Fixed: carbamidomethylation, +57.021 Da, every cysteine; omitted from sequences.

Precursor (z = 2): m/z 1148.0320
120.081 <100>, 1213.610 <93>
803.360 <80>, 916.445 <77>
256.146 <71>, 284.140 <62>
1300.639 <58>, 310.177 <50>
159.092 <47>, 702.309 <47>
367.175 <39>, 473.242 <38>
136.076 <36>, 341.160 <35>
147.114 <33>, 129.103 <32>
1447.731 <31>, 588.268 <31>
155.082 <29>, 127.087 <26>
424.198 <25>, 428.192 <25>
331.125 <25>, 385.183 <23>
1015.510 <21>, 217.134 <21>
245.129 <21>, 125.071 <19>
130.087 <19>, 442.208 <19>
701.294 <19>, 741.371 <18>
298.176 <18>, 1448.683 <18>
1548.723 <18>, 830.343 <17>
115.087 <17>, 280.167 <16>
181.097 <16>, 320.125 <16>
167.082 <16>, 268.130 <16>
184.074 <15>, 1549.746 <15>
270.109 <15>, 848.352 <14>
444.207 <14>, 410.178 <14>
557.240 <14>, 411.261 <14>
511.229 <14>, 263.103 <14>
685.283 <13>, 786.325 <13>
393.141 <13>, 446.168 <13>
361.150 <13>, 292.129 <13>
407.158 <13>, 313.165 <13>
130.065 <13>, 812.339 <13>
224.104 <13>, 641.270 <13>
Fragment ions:
147.114,y1 +K
310.177,y2 +Y
473.242,y3 +Y
588.268,y4 +D
702.309,y5 +N
803.360,y6 +T
916.445,y7 +L
1015.510,y8 +V
1213.610,y10 +PT
1300.639,y11 +S
1447.731,y12 +F
292.129,b3 +SGF
407.158,b4 +D
848.352,b8
129.103,y1-H2O
130.087,y1-NH3
685.283,y5-NH3
786.325,y6-NH3
446.168,b5-H2O
830.343,b8-H2O
127.087,int GP-CO
155.082,int GP
256.146,int PW-CO
263.103,int FD
270.109,int DGP
280.167,int PTV-H2O
284.140,int PW
298.176,int PTV
320.125,int GFD
331.125,int TND
341.160,int GPW
393.141,int NDY
411.261,int PTVL
442.208,int GPWT
444.207,int LTND
120.081,immonium F
136.076,immonium Y
159.092,immonium W
Putative peptide: SGFDGPWTFSPTVLTNDYYK
How sure: 99%
Monoisotopic mass: 2294.0532 Da
Intensity explained: 73%
Bonds covered: 13 of 19
Observed mass: 2294.049 Da
Order not shown by the fragments: S1-F3, G5-T8, P11-T12

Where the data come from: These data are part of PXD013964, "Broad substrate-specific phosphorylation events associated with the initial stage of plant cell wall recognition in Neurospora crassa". The sample derives from Neurospora crassa. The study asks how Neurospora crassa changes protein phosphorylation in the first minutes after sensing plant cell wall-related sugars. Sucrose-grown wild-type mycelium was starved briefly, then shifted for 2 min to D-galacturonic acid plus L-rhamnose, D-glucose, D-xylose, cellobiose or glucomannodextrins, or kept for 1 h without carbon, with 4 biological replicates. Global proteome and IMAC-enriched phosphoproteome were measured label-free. Experimental condition: strain: FGSC 2489; genotype: wild type; medium: Vogel's salts, pre-grown on 2% sucrose; treatment: D-xylose; dose: 2 mM; time: 2 minute. The digest was prepared with trypsin. The mass spectrometer was Q Exactive.